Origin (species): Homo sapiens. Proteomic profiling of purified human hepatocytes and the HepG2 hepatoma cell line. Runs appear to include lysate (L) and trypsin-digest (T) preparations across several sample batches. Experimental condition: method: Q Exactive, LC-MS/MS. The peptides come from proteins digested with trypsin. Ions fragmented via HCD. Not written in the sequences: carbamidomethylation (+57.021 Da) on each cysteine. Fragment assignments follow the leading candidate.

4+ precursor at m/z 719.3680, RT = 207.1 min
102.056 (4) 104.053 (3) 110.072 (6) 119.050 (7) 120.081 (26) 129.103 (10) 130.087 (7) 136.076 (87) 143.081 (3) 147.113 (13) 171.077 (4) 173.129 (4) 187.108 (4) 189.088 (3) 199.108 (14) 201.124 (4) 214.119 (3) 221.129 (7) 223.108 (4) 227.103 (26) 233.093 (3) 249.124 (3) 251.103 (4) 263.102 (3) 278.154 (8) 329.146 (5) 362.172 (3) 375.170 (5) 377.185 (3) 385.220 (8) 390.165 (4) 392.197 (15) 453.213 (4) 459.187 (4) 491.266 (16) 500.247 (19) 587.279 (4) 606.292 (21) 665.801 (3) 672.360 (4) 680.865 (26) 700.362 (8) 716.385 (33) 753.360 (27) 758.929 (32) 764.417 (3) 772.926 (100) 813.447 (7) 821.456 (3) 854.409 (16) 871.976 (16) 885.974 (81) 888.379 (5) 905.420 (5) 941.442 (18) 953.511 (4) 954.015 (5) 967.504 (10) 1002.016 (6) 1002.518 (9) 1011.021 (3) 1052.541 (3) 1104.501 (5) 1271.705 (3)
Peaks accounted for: 102.06 is imm E, 104.05 is imm M, 120.08 is imm F, 129.10 is y1-H2O, 130.09 is y1-NH3, 136.08 is imm Y, 147.11 is y1, 171.08 is internal ST-H2O, 173.13 is internal SL-CO, 189.09 is internal ST, 199.11 is internal PE-CO, 201.12 is internal SL, 214.12 is internal VN, 221.13 is internal TF-CO, 223.11 is internal YS-CO, 227.10 is internal PE, 233.09 is internal YS-H2O, 249.12 is internal TF, 251.10 is internal YS, 263.10 is internal FD, 278.15 is y2, 329.15 is internal DVN, 362.17 is internal FDV, 375.17 is y3-NH3, 377.19 is y6++, 385.22 is b3, 390.17 is internal PEY, 392.20 is y3, 491.27 is y4, 500.25 is b4, 587.28 is b5, 606.29 is y5, 665.80 is y11++, 680.87 is b11++, 700.36 is b6, 716.39 is b12++, 753.36 is y6, 764.42 is b13-NH3++, 772.93 is b13++, 813.45 is b7, 821.46 is b14++, 854.41 is y7, 885.97 is b15++, 941.44 is y8, 967.50 is b16++, 1002.02 is b17-H2O++, 1002.52 is b17-NH3++, 1011.02 is b17++, 1052.54 is b18-H2O++, 1104.50 is y9
ID: RLDDSLLYLRDALPEYSTFDVNMK (99%)
Mods: none | Chemical formula: C128H200N32O41S | Theoretical neutral mass: 2873.4269 Da | Mass error: +5.5 ppm | Matched intensity: 88% | Cleavages seen: 18 of 23 | Source protein: Large ribosomal subunit protein bL19m (MRPL19, P49406) | Taxon: Homo sapiens | Stretches of unproven order: R1-D3, Y8-D11